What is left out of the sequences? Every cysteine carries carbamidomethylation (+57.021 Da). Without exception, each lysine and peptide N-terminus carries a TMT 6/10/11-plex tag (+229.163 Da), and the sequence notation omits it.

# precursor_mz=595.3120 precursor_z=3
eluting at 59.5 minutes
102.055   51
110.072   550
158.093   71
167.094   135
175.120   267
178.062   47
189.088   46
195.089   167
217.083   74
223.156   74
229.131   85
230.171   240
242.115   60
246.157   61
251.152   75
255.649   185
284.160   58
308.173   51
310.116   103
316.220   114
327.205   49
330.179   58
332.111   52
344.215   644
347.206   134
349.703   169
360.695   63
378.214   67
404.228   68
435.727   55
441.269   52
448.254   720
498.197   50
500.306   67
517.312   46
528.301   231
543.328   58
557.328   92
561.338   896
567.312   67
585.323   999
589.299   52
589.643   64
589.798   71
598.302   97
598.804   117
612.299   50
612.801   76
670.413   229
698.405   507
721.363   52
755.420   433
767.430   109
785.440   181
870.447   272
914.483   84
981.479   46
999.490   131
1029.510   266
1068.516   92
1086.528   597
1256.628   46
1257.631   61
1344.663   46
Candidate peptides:
1. NPSGLSEDGHLTTAR (secure)
Elemental formula: C71[13C]4H123N22[15N]O27
Calculated mass: 1782.9063 Da
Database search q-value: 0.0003
Protein: Serine-type D-Ala-D-Ala carboxypeptidase (Dhaf_1647, B8FPG8)
Location: 159-173
Precursor neutral mass: 1782.914 Da
Order taken from the database: none
Ion assignments: {"102.055": "immonium E", "110.072": "immonium H", "158.093": "y_1-NH3", "167.094": "int(GH-CO)", "175.120": "y_1", "189.088": "int(SE-CO)", "195.089": "int(GH)", "217.083": "int(SE)", "223.156": "int(HL-CO)", "229.131": "y_2-NH3", "230.171": "cleaved tag", "242.115": "int(PSG)", "246.157": "y_2", "251.152": "int(HL)", "308.173": "int(GHL)", "310.116": "int(DGH)", "316.220": "a_1", "330.179": "y_3-NH3", "332.111": "int(SED)", "344.215": "b_1", "347.206": "y_3", "349.703": "y_6 2+", "378.214": "y_7 2+", "435.727": "y_8 2+", "441.269": "b_2", "448.254": "y_4", "500.306": "a_3", "528.301": "b_3", "543.328": "y_5-H2O", "557.328": "a_4", "561.338": "y_5", "567.312": "b_4-H2O", "585.323": "b_4", "612.299": "b_10 2+", "670.413": "a_5", "698.405": "b_5", "755.420": "y_7", "767.430": "b_6-H2O", "785.440": "b_6", "870.447": "y_8", "914.483": "b_7", "981.479": "y_9-H2O", "999.490": "y_9", "1029.510": "b_8", "1068.516": "b_9-H2O", "1086.528": "b_9", "1256.628": "y_12", "1257.631": "y_12 isotope"}

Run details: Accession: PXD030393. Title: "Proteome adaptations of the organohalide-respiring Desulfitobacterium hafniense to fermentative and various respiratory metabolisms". The origin of the sample is Desulfitobacterium hafniense DCB-2. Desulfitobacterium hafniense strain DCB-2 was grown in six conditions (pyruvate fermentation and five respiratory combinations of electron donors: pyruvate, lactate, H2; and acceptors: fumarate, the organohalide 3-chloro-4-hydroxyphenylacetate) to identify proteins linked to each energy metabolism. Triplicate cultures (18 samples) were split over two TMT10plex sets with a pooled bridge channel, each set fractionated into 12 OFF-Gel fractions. Peptides were produced with trypsin as the protease. Mass spectrometer: Orbitrap Fusion Lumos. Fragmentation method: HCD.